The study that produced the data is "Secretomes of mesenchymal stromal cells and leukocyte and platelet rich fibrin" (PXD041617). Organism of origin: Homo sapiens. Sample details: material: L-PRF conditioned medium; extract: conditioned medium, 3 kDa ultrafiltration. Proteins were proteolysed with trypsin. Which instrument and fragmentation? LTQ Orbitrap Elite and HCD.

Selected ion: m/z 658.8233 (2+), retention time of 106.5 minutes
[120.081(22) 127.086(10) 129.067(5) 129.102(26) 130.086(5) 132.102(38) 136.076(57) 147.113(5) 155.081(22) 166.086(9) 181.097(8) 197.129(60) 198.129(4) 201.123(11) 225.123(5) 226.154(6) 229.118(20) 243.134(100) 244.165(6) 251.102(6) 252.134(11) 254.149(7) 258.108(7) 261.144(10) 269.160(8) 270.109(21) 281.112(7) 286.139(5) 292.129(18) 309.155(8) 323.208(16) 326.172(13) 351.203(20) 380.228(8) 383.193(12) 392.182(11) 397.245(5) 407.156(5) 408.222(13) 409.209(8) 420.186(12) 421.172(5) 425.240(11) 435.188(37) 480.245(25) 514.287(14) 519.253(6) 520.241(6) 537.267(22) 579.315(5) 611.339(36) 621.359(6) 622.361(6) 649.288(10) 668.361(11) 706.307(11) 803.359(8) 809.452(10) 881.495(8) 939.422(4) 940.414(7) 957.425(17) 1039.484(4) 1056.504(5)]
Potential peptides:
#1 LDYQEGPPGVEI 99%
PTMs: none; Chemical formula: C59H89N13O21; Monoisotopic mass: 1315.6296 Da; Precursor mass error: +1.9 ppm; Bond coverage: 9 of 11; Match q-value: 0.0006; Termini: one end was not made by the enzyme; Stretches of unproven order: L1-D2, P8-G9
Peak identities:
127.09  internal GP-CO
132.10  y1
136.08  immonium Y
155.08  internal GP
201.12  a2
229.12  b2
243.13  y2-H2O
252.13  internal GPP
254.15  internal PGV
258.11  internal QE
261.14  y2
286.14  internal GVE
292.13  internal YQ
309.16  internal GPPG
351.20  internal PPGV
383.19  internal PGVE
392.18  b3
407.16  internal DYQ
421.17  internal YQE
480.25  internal PPGVE
514.29  y5
520.24  b4
611.34  y6
649.29  b5
668.36  y7
706.31  b6
803.36  b7
939.42  b9-H2O
940.41  b9-NH3
957.43  b9
1039.48  b10-NH3
1056.50  b10